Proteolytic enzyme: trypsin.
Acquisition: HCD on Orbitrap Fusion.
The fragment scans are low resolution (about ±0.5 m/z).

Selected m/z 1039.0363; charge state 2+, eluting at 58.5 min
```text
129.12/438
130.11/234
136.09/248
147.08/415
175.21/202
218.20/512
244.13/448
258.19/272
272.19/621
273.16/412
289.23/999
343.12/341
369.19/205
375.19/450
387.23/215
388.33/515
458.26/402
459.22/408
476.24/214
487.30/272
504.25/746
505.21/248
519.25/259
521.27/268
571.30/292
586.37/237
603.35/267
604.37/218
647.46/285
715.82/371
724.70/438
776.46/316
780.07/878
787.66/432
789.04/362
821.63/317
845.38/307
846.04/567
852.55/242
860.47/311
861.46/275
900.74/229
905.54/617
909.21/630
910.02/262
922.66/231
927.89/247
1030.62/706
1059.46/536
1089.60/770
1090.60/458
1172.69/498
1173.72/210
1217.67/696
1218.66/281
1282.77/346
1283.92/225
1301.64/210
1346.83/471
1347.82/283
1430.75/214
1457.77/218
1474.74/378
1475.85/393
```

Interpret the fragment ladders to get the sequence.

The precursor ion at m/z 1039.0363 carries charge 2+, so its neutral mass is 2076.058 Da.

y ladder from the C-terminus, baseline water + proton = 19.018:
y1 147.08: +128.06 = K/Q
y2 218.20: +71.12 = A
y3 289.23: +71.03 = A
y4 388.33: +99.10 = V
y5 519.25: +130.92 = M
y6 647.46: +128.21 = K/Q
y7 776.46: +129.00 = E
y8 905.54: +129.08 = E
y10 1089.60: +184.06 = a gap consistent with A + L/I, or P + S
y11 1217.67: +128.07 = K/Q
y12 1346.83: +129.16 = E
y13 1474.74: +127.91 = K/Q
Delta mass, final y ion to intact peptide (MH+): 602.33 = an open gap

b series, reading in from the N-terminus, initial value a proton (1.007):
b? 375.19: +374.18 = an open gap
b? 504.25: +129.06 = E
b? 603.35: +99.10 = V
b? 860.47: +257.12 = a gap consistent with A + W, or E + K/Q, or R + T
b? 1059.46: +198.99 = a gap consistent with A + K/Q
b? 1172.69: +113.23 = L/I
b? 1301.64: +128.95 = E
b? 1430.75: +129.11 = E

Given the precursor mass, the b ion at 1059.46 and the y ion at 1089.60 break bonds that are 70.99 apart: A

Sequence with mass gaps: [374.18]EV(K/Q)E(K/Q)ALEE(K/Q)MVAA(K/Q). Any L could be I.

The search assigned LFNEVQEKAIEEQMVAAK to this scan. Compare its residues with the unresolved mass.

374.18 Da is LFN, whose residues add up to 374.195.
The peptide's calculated mass is 2076.056 Da.

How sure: 99%
Interpreted peaks: 129.12 y_1-H2O, 147.08 y_1, 218.20 y_2, 289.23 y_3, 375.19 b_3, 388.33 y_4, 476.24 a_4, 487.30 b_4-NH3, 504.25 b_4, 505.21 b_4 13C, 519.25 y_5, 586.37 b_5-NH3, 603.35 b_5, 647.46 y_6, 776.46 y_7, 780.07 b_13++, 787.66 y_14++, 860.47 b_7, 905.54 y_8, 909.21 y_16++, 1059.46 b_9, 1089.60 y_10, 1090.60 y_10 13C, 1172.69 b_10, 1173.72 b_10 13C, 1217.67 y_11, 1218.66 y_11 13C, 1301.64 b_11, 1346.83 y_12, 1347.82 y_12 13C, 1430.75 b_12, 1457.77 y_13-NH3, 1474.74 y_13, 1475.85 y_13 13C